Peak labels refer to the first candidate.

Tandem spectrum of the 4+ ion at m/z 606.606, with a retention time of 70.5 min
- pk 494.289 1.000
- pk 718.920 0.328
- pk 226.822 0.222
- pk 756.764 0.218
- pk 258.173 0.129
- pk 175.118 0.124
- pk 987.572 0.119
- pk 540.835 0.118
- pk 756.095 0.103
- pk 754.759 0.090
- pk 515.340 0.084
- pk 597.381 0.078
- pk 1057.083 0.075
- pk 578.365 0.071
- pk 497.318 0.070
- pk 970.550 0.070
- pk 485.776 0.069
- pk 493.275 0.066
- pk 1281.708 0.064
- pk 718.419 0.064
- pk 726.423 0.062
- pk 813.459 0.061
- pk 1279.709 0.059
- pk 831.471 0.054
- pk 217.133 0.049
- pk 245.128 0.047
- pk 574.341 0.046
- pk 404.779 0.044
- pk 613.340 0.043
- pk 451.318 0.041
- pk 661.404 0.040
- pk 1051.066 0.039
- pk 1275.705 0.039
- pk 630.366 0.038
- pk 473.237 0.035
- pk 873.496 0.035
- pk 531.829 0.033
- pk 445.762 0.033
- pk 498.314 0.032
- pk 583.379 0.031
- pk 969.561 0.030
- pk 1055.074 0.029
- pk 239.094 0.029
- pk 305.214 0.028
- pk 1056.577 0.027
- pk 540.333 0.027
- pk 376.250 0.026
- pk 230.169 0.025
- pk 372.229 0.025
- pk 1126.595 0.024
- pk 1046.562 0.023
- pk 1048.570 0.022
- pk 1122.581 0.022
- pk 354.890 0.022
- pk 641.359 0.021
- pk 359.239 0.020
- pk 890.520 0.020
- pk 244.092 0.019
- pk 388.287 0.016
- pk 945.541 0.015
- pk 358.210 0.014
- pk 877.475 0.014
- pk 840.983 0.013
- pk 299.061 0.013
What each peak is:
mz,ion
175.118,y(1) +R
515.340,y(4) +ALR
258.173,y(4)++
630.366,y(5) +N(+0.98)
372.229,y(6)++ +L
890.520,y(7) +F
445.762,y(7)++
987.572,y(8) +P
494.289,y(8)++
376.250,b(1) +(+304.21)-A
404.779,b(2)++ +K(+304.21)
497.318,b(4)++ +GQ
540.835,b(5)++ +S
597.381,b(6)++ +L
661.404,b(7)++ +Q
718.920,b(8)++ +D
840.983,b(10)++ +PF
498.314,y(4)-NH3
613.340,y(5)-NH3
726.423,y(6)-NH3
873.496,y(7)-NH3
970.550,y(8)-NH3
485.776,y(8)-NH3++
531.829,b(5)-H2O++
217.133,internal-PF-CO
244.092,internal-QD
245.128,internal-PF
358.210,internal-PFL
473.237,internal-DPFL
305.214,tag ion
Match: (+304.21)-AK(+304.21)GQSLQDPFLN(+0.98)ALRR
Confidence: confident
Modified residues: a TMTpro tag on the N-terminus, a TMTpro tag on K2 and deamidation on N12
Molecular formula: C95[13C]14H181N27[15N]4O30
Monoisotopic mass: 2422.3942 Da
Intensity explained: 62%
Bond coverage: 12 of 15
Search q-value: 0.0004

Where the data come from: The proteins underwent trypsin digestion. The mass spectrometer was Orbitrap Fusion Lumos.